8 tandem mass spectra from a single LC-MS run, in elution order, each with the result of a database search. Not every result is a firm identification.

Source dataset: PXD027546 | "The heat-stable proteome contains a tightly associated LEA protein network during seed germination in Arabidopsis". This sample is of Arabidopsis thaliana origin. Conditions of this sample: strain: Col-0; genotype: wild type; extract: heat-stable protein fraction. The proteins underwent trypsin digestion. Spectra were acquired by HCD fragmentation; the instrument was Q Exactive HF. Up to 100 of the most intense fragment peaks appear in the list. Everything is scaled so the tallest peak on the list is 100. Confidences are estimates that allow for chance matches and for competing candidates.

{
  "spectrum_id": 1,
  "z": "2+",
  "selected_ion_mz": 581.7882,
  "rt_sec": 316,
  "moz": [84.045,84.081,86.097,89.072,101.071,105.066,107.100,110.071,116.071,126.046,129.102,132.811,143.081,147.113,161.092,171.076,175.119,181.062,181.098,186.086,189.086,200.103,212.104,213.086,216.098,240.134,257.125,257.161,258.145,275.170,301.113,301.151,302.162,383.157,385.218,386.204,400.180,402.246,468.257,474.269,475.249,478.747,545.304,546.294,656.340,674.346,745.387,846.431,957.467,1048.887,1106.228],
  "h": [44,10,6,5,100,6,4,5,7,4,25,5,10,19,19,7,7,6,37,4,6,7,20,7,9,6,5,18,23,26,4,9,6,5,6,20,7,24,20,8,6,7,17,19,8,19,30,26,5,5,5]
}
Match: TSQTAQ[Deamidated]AAQQK
Assignment confidence: 95%
What each peak is: 101.071 Q immonium | 84.045 Q-NH3 immonium | 745.387 y7 | 275.170 y2 | 846.431 y8 | 129.102 y1-H2O | 258.145 y2-NH3 | 386.204 y3-NH3 | 674.346 y6 | 161.092 a2 | 147.113 y1 | 257.161 y2-H2O | 545.304 y5 | 84.081 K-NH3 immonium | 301.151 QTA internal | 474.269 y4 | 171.076 b2-H2O | 400.180 b4-H2O | 478.747 y9-H2O 2+ | 385.218 y3-H2O | 189.086 b2 | 957.467 y9-NH3

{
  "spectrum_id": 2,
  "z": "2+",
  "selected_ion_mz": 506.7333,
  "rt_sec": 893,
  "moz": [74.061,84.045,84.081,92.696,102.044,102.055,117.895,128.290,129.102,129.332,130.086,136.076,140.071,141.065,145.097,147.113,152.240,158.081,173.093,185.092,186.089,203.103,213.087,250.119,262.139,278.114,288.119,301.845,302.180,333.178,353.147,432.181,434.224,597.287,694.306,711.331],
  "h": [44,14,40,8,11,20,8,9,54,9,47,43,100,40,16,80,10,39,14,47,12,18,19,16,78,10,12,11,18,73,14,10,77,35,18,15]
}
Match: ETANYTADK
Assignment confidence: 99%
What each peak is: 147.113 y1 | 262.139 y2 | 434.224 y4 | 333.178 y3 | 129.102 y1-H2O | 130.086 y1-NH3 | 74.061 T immonium | 136.076 Y immonium | 84.081 K-NH3 immonium | 597.287 y5 | 102.055 a1 | 213.087 b2-H2O | 203.103 a2 | 694.306 y6-NH3 | 145.097 TA-CO internal | 250.119 NY-CO internal | 711.331 y6 | 173.093 TA internal | 84.045 E-H2O immonium | 186.089 AN internal | 288.119 TAD internal | 278.114 NY internal

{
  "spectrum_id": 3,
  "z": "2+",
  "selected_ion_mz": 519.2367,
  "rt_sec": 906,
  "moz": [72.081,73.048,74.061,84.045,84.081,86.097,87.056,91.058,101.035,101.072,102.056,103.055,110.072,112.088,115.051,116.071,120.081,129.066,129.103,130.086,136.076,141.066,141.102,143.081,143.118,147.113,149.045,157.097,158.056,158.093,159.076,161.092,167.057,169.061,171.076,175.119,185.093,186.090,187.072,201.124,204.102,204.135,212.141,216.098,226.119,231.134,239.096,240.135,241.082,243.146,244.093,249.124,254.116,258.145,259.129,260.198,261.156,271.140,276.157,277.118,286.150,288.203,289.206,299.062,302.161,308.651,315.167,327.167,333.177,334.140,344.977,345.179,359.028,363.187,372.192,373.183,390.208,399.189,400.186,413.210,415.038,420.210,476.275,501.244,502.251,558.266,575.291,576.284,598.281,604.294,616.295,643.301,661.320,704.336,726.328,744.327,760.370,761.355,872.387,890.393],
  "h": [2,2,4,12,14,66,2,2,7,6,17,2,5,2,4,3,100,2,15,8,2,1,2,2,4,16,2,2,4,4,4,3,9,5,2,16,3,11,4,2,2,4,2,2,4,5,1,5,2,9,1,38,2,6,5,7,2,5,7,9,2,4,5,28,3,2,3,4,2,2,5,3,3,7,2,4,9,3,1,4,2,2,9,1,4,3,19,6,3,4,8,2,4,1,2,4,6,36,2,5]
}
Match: FEGQ[Deamidated]GQSQR
Assignment confidence: 98%
What each peak is: 120.081 F immonium | 249.124 a2 | 761.355 y7 | 575.291 y5 | 102.056 E immonium | 175.119 y1 | 84.045 E-H2O immonium | 390.208 y3 | 277.118 b2 | 101.072 Q immonium | 890.393 y8 | 744.327 y7-NH3 | 158.093 y1-NH3 | 373.183 y3-NH3 | 558.266 y5-NH3 | 334.140 b3 | 112.088 R-NH3 immonium | 286.150 y2-NH3 | 872.387 y8-H2O | 704.336 y6 | 244.093 GQ[Deamidated]G internal | 501.244 y4-NH3

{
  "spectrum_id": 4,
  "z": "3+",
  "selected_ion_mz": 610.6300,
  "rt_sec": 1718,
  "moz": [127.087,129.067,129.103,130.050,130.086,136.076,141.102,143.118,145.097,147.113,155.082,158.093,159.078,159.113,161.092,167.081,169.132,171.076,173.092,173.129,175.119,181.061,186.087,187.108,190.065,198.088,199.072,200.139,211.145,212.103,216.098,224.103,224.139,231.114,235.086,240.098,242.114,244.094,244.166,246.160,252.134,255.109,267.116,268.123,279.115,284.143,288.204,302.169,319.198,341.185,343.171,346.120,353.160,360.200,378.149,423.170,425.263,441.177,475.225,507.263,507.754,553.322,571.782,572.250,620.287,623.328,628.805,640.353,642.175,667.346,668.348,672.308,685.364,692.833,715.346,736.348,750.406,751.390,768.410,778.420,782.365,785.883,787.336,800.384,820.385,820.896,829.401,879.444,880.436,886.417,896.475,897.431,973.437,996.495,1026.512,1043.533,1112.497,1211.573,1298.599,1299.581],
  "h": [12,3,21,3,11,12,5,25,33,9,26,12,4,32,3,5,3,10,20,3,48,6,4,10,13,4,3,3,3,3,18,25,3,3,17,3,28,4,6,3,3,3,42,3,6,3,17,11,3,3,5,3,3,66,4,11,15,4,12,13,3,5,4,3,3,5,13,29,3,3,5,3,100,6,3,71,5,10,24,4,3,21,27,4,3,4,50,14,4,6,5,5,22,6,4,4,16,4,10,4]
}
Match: ATSVSQNEGRDPLDNAR
Assignment confidence: 99%
What each peak is: 685.364 y6 | 736.348 y13 2+ | 360.200 y3 | 829.401 y15 2+ | 175.119 y1 | 145.097 a2 | 159.113 SV-CO internal | 242.114 b3-H2O | 155.082 b2-H2O | 785.883 y14 2+ | 173.092 b2 | 216.098 SQ internal | 507.263 y9 2+ | 628.805 y11 2+ | 158.093 y1-NH3 | 475.225 y4 | 187.108 SV internal | 692.833 y12 2+ | 996.495 y9-NH3 | 343.171 y3-NH3 | 571.782 y10 2+ | 800.384 y7 | 244.094 NE internal | 198.088 SQ-H2O internal | 186.087 NA internal | 341.185 b4-H2O | 620.287 y11-NH3 2+ | 211.145 PL internal | 246.160 y2

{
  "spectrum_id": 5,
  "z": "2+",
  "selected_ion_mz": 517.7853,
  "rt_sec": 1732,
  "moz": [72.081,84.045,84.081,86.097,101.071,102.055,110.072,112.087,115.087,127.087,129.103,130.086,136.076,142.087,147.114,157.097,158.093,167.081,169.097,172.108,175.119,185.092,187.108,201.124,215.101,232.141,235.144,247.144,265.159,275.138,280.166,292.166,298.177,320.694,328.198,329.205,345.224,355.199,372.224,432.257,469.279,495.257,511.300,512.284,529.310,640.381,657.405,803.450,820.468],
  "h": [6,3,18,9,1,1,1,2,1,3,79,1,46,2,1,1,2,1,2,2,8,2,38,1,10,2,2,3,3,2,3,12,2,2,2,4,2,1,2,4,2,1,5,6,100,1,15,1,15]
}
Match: DVYKPSLGR
Assignment confidence: 99%
What each peak is: 529.310 y5 | 136.076 Y immonium | 187.108 a2 | 84.081 K-NH3 immonium | 657.405 y6 | 820.468 y7 | 292.166 YK internal | 215.101 b2 | 86.097 L/I immonium | 175.119 y1 | 72.081 V immonium | 512.284 y5-NH3 | 511.300 y5-H2O | 432.257 y4 | 329.205 y6 2+ | 265.159 y5 2+ | 280.166 PSL-H2O internal | 185.092 PS internal | 158.093 y1-NH3 | 328.198 y3-NH3 | 112.087 R-NH3 immonium | 298.177 PSL internal | 345.224 y3 | 232.141 y2 | 320.694 y6-NH3 2+ | 355.199 PSLG internal | 167.081 PS-H2O internal | 640.381 y6-NH3 | 157.097 PS-CO internal | 201.124 SL internal

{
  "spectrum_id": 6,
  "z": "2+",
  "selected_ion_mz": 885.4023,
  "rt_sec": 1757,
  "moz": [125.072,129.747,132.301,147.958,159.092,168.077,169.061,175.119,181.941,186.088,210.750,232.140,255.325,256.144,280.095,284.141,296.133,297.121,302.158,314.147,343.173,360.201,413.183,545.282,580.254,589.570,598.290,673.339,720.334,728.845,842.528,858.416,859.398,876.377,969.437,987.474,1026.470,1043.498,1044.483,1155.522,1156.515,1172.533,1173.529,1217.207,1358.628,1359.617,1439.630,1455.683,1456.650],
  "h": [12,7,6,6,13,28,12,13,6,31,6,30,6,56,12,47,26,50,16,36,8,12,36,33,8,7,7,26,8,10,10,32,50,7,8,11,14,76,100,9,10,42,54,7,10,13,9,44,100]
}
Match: QGQPWEGQGQ[Deamidated]QGQQGR
Assignment confidence: 60%
Alternatives: QGQPWEGQ[Deamidated]GQQGQQGR (confidence 35%)
Localization is not certain.
What each peak is for the first candidate: 1044.483 y10 | 1456.650 y13 | 256.144 PW-CO internal | 1173.529 y11 | 859.398 y8 | 297.121 b3-NH3 | 284.141 PW internal | 413.183 PWE internal | 314.147 b3 | 545.282 y5 | 186.088 b2 | 232.140 y2 | 168.077 b2-H2O | 296.133 b3-H2O | 673.339 y6 | 175.119 y1 | 159.092 W immonium | 1359.617 y12 | 360.201 y3 | 169.061 b2-NH3 | 987.474 y9 | 728.845 y13 2+ | 1156.515 y11-NH3 | 1155.522 y11-H2O | 1439.630 y13-NH3 | 580.254 b5-NH3 | 343.173 y3-NH3

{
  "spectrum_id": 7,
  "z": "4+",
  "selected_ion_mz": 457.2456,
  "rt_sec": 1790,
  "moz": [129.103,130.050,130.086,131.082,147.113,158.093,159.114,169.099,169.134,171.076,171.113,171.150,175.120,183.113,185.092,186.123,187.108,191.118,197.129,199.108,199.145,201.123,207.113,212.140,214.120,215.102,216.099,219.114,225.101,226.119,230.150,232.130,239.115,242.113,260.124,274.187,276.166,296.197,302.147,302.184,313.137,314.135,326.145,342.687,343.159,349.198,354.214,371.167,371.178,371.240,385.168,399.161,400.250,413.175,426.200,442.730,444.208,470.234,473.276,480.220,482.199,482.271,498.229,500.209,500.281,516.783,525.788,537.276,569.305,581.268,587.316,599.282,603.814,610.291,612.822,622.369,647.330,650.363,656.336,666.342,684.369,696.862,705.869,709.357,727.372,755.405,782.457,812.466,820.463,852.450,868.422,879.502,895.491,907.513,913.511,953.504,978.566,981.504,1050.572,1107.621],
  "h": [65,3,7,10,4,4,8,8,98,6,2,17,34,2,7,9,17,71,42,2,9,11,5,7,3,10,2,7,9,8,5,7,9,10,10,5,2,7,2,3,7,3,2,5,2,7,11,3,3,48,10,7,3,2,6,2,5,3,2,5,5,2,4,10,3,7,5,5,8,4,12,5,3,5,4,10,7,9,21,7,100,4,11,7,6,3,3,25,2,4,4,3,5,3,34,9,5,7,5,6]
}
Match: AFPVVSSSHTKPSEPVR as its M+1 isotope
Assignment confidence: 99%
What each peak is: 684.369 y6 | 169.134 PV-CO internal | 191.118 a2 | 371.240 y3 | 197.129 PV internal | 175.120 y1 | 913.511 y8 | 812.466 y7 | 656.336 y12 2+ | 187.108 VS internal | 171.150 VV-CO internal | 587.316 y5 | 705.869 y13 2+ | 354.214 y3-NH3 | 239.115 HT internal | 186.123 y3 2+ | 225.101 SH internal | 199.145 VV internal | 159.114 VS-CO internal | 169.099 VS-H2O internal | 569.305 y10 2+ | 647.330 y12-H2O 2+ | 185.092 PS internal | 296.197 PVV internal | 219.114 b2 | 399.161 SSSH internal | 212.140 TK-H2O internal | 516.783 y9-H2O 2+ | 342.687 y6 2+ | 230.150 TK internal | 525.788 y9 2+ | 895.491 y8-H2O | 274.187 y2 | 1050.572 y9 | 612.822 y11 2+ | 158.093 y1-NH3 | 696.862 y13-H2O 2+ | 314.135 PSE internal | 755.405 y14 2+ | 500.281 y4 | 603.814 y11-H2O 2+ | 326.145 SHT internal | 413.175 SSHT internal | 482.271 y4-H2O

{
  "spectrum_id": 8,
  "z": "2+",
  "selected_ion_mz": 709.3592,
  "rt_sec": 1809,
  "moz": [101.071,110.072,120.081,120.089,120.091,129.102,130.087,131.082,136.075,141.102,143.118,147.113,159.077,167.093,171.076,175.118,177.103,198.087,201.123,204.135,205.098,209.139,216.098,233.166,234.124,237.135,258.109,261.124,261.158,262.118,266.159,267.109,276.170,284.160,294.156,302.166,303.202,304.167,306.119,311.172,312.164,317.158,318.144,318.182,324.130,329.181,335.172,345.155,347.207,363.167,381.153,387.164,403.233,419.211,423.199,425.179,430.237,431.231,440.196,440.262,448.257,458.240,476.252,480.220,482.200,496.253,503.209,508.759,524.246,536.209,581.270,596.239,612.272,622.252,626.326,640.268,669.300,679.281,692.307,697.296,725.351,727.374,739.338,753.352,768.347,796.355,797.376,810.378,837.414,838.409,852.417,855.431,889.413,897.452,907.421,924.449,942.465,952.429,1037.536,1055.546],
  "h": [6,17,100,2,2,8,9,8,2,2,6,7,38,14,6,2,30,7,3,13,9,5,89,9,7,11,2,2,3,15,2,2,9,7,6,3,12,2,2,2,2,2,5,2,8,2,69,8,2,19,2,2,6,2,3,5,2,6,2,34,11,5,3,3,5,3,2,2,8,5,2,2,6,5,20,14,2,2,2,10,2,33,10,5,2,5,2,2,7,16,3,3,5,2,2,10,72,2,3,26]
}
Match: TGGFLSQTGEH[Carbamidomethyl]VK
Assignment confidence: 40%
Alternatives: other (confidence 60%)
What each peak is: 120.081 F immonium | 216.098 b3 | 942.465 y8 | 335.172 a4 | 159.077 b2 | 440.262 y3 | 727.374 y6 | 177.103 GF-CO internal | 1055.546 y9 | 626.326 y5 | 363.167 b4 | 110.072 H immonium | 838.409 y7-NH3 | 262.118 GGF internal | 448.257 a5 | 924.449 y8-H2O | 233.166 FL-CO internal | 130.087 y1-NH3 | 205.098 GF internal | 129.102 y1-H2O | 345.155 b4-H2O | 131.082 a2 | 324.130 EH[Carbamidomethyl] internal | 147.113 y1 | 198.087 b3-H2O | 294.156 H[Carbamidomethyl]V internal | 101.071 Q immonium | 458.240 b5-H2O | 482.200 TGEH[Carbamidomethyl] internal | 855.431 y7 | 1037.536 y9-H2O | 201.123 LS internal | 423.199 EH[Carbamidomethyl]V internal | 476.252 b5 | 480.220 GEH[Carbamidomethyl]V internal | 261.158 FL internal | 311.172 LSQ-H2O internal | 329.181 LSQ internal | 381.153 GEH[Carbamidomethyl] internal | 266.159 H[Carbamidomethyl]V-CO internal | 318.182 GFL internal | 419.211 y7-H2O 2+ | 306.119 EH[Carbamidomethyl]-H2O internal